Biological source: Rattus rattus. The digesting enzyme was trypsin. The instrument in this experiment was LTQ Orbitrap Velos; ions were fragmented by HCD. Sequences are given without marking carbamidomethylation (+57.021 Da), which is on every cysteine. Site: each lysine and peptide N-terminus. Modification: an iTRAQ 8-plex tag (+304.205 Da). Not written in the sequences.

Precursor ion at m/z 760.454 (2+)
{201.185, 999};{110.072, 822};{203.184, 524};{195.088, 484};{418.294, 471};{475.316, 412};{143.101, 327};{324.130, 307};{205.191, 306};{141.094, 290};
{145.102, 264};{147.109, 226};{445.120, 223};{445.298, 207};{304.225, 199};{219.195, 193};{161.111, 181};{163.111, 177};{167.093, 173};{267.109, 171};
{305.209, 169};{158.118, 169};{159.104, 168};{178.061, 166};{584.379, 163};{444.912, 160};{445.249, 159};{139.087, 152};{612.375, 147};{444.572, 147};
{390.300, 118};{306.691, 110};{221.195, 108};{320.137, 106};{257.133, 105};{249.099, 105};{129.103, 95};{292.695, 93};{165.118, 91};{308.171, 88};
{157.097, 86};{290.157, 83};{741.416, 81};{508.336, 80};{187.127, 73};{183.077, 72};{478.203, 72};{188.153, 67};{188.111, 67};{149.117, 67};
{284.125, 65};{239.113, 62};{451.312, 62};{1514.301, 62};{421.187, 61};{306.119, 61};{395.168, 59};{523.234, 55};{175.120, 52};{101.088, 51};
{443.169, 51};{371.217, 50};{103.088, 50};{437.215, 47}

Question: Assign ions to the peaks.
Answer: y1 (451.312); y2 (508.336); b1 (418.294); b2 (475.316); b3 (612.375); b4 (741.416); a1 (390.300); a3 (584.379); int GHE-H2O (306.119); int GHE (324.130); int GHEA (395.168); imm(H) (110.072); whole tag (305.209)

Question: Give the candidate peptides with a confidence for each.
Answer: LGHEATVGK (confidence 0.99)

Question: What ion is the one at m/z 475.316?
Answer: The m/z 475.316 peak is b2, meaning the first 2 residues (LG), charge 1+.

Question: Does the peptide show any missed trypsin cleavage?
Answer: No missed sites.

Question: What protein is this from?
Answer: ATP-citrate synthase (Acly, P16638, Rattus norvegicus), residues 89 to 97.

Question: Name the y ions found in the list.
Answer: y1 and y2.